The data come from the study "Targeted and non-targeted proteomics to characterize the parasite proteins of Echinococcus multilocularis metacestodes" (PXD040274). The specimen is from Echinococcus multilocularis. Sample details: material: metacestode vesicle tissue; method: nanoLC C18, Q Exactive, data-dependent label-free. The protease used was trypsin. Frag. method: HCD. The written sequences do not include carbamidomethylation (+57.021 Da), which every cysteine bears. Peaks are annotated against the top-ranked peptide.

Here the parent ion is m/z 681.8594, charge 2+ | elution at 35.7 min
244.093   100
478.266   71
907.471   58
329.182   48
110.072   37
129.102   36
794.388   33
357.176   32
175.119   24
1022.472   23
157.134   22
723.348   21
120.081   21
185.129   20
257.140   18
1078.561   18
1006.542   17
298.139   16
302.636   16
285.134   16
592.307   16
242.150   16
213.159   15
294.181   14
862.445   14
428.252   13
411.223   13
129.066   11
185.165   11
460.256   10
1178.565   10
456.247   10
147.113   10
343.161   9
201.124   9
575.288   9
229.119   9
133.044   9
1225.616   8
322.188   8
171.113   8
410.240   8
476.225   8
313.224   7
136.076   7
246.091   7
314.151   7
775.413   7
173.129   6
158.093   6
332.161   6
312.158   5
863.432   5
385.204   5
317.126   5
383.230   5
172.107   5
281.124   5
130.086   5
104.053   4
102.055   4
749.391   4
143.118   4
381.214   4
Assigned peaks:
147.113 → y1+ +K
294.181 → y2+ +F
381.214 → y3+ +S
478.266 → y4+ +P
592.307 → y5+ +N
723.348 → y6+ +M
794.388 → y7+ +A
907.471 → y8+ +L
1006.542 → y9+ +V
129.066 → b2+ +AG
244.093 → b3+ +D
357.176 → b4+ +L
456.247 → b5+ +V
129.102 → y1-H2O+
130.086 → y1-NH3+
460.256 → y4-H2O+
575.288 → y5-NH3+
329.182 → a4+
428.252 → a5+
185.165 → internal LV-CO
201.124 → internal DL-CO
213.159 → internal LV
229.119 → internal DL
246.091 → internal MN
314.151 → internal PSF-H2O
317.126 → internal AMN
332.161 → internal PSF
104.053 → M immonium
120.081 → F immonium
Rank 1: AGDLVLAMNPSFK
Probability: 0.99
Mods: none; Calculated mass: 1361.7013 Da; Mass error: +2.1 ppm; Intensity explained: 61%
Probable co-eluting peptide: ALGVCSSLVWDR [z=2] - y1+ 175.119, b2+ 185.129, b3+ 242.150, y3+ 476.225, y6+ 775.413, y7+ 862.445, y8+ 1022.472, y10+ 1178.565